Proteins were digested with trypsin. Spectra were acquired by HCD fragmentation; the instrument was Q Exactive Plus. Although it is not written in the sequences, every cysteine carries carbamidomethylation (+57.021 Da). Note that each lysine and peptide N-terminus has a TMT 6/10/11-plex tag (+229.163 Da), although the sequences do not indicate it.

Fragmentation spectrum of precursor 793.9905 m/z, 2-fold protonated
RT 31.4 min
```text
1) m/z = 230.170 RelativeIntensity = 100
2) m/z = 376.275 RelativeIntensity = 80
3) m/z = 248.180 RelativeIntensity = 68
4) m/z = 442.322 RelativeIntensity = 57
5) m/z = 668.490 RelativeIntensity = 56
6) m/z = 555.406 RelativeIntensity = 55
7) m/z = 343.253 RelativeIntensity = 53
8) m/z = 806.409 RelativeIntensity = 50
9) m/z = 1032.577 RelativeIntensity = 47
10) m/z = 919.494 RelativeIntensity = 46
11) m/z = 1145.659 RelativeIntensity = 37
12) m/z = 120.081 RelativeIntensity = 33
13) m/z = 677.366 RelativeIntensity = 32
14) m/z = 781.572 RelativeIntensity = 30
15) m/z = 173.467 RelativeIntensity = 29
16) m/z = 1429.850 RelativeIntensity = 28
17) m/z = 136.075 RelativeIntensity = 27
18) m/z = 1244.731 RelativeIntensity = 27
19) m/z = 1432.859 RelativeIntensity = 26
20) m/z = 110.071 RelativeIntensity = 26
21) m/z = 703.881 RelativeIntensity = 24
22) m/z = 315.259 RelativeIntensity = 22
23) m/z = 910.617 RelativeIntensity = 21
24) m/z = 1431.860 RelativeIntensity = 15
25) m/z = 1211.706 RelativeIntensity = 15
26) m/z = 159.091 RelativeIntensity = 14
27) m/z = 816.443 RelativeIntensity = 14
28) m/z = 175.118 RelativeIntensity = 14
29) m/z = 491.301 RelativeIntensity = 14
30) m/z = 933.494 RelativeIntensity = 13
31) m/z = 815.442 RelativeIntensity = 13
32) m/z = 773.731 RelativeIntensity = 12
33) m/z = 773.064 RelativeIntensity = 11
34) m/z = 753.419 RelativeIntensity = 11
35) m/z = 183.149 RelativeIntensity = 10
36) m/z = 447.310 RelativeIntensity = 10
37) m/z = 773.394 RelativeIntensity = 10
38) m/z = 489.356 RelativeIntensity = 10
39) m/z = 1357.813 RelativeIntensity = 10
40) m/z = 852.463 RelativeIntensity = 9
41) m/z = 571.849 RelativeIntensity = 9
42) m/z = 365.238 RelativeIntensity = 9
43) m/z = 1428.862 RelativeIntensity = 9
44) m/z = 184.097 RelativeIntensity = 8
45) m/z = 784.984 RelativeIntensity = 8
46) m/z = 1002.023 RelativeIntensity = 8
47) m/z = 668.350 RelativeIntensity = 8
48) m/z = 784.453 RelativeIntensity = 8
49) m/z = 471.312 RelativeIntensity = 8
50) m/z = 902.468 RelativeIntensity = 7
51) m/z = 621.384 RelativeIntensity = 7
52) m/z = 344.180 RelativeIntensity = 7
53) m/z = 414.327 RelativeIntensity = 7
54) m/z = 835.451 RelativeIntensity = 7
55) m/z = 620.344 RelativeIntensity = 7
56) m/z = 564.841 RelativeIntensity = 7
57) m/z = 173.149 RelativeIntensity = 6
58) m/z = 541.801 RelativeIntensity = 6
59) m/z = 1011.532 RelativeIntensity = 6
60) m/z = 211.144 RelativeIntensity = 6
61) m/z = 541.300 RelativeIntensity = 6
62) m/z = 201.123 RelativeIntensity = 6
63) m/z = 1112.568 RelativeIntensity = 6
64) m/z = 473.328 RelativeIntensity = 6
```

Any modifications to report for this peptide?
No modification to report.

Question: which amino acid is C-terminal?
That is lysine (K).

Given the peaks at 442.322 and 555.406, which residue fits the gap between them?
Difference 113.084, in line with leucine or isoleucine (L/I) (residue mass 113.084).

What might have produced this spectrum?
LVILIEGEDK, confident

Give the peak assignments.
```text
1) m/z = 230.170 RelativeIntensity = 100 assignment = cleaved tag
2) m/z = 376.275 RelativeIntensity = 80 assignment = y1
3) m/z = 248.180 RelativeIntensity = 68 assignment = ?
4) m/z = 442.322 RelativeIntensity = 57 assignment = b2
5) m/z = 668.490 RelativeIntensity = 56 assignment = b4
6) m/z = 555.406 RelativeIntensity = 55 assignment = b3
7) m/z = 343.253 RelativeIntensity = 53 assignment = b1
8) m/z = 806.409 RelativeIntensity = 50 assignment = y5
9) m/z = 1032.577 RelativeIntensity = 47 assignment = y7
10) m/z = 919.494 RelativeIntensity = 46 assignment = y6
11) m/z = 1145.659 RelativeIntensity = 37 assignment = y8
12) m/z = 120.081 RelativeIntensity = 33 assignment = ?
13) m/z = 677.366 RelativeIntensity = 32 assignment = y4
14) m/z = 781.572 RelativeIntensity = 30 assignment = b5
15) m/z = 173.467 RelativeIntensity = 29 assignment = ?
16) m/z = 1429.850 RelativeIntensity = 28 assignment = ?
17) m/z = 136.075 RelativeIntensity = 27 assignment = ?
18) m/z = 1244.731 RelativeIntensity = 27 assignment = y9
19) m/z = 1432.859 RelativeIntensity = 26 assignment = ?
20) m/z = 110.071 RelativeIntensity = 26 assignment = ?
21) m/z = 703.881 RelativeIntensity = 24 assignment = ?
22) m/z = 315.259 RelativeIntensity = 22 assignment = a1
23) m/z = 910.617 RelativeIntensity = 21 assignment = b6
24) m/z = 1431.860 RelativeIntensity = 15 assignment = ?
25) m/z = 1211.706 RelativeIntensity = 15 assignment = b9
26) m/z = 159.091 RelativeIntensity = 14 assignment = ?
27) m/z = 816.443 RelativeIntensity = 14 assignment = ?
28) m/z = 175.118 RelativeIntensity = 14 assignment = ?
29) m/z = 491.301 RelativeIntensity = 14 assignment = y2
30) m/z = 933.494 RelativeIntensity = 13 assignment = ?
31) m/z = 815.442 RelativeIntensity = 13 assignment = ?
32) m/z = 773.731 RelativeIntensity = 12 assignment = ?
33) m/z = 773.064 RelativeIntensity = 11 assignment = ?
34) m/z = 753.419 RelativeIntensity = 11 assignment = ?
35) m/z = 183.149 RelativeIntensity = 10 assignment = ?
36) m/z = 447.310 RelativeIntensity = 10 assignment = ?
37) m/z = 773.394 RelativeIntensity = 10 assignment = ?
38) m/z = 489.356 RelativeIntensity = 10 assignment = ?
39) m/z = 1357.813 RelativeIntensity = 10 assignment = ?
40) m/z = 852.463 RelativeIntensity = 9 assignment = ?
41) m/z = 571.849 RelativeIntensity = 9 assignment = ?
42) m/z = 365.238 RelativeIntensity = 9 assignment = ?
43) m/z = 1428.862 RelativeIntensity = 9 assignment = ?
44) m/z = 184.097 RelativeIntensity = 8 assignment = ?
45) m/z = 784.984 RelativeIntensity = 8 assignment = precursor-H2O 2+
46) m/z = 1002.023 RelativeIntensity = 8 assignment = ?
47) m/z = 668.350 RelativeIntensity = 8 assignment = ?
48) m/z = 784.453 RelativeIntensity = 8 assignment = ?
49) m/z = 471.312 RelativeIntensity = 8 assignment = ?
50) m/z = 902.468 RelativeIntensity = 7 assignment = y6-NH3
51) m/z = 621.384 RelativeIntensity = 7 assignment = ?
52) m/z = 344.180 RelativeIntensity = 7 assignment = ?
53) m/z = 414.327 RelativeIntensity = 7 assignment = a2
54) m/z = 835.451 RelativeIntensity = 7 assignment = ?
55) m/z = 620.344 RelativeIntensity = 7 assignment = y3
56) m/z = 564.841 RelativeIntensity = 7 assignment = ?
57) m/z = 173.149 RelativeIntensity = 6 assignment = ?
58) m/z = 541.801 RelativeIntensity = 6 assignment = ?
59) m/z = 1011.532 RelativeIntensity = 6 assignment = ?
60) m/z = 211.144 RelativeIntensity = 6 assignment = ?
61) m/z = 541.300 RelativeIntensity = 6 assignment = ?
62) m/z = 201.123 RelativeIntensity = 6 assignment = ?
63) m/z = 1112.568 RelativeIntensity = 6 assignment = ?
64) m/z = 473.328 RelativeIntensity = 6 assignment = ?
```

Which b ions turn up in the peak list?
b1, b2, b3, b4, b5, b6 and b9.

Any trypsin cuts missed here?
Zero missed sites.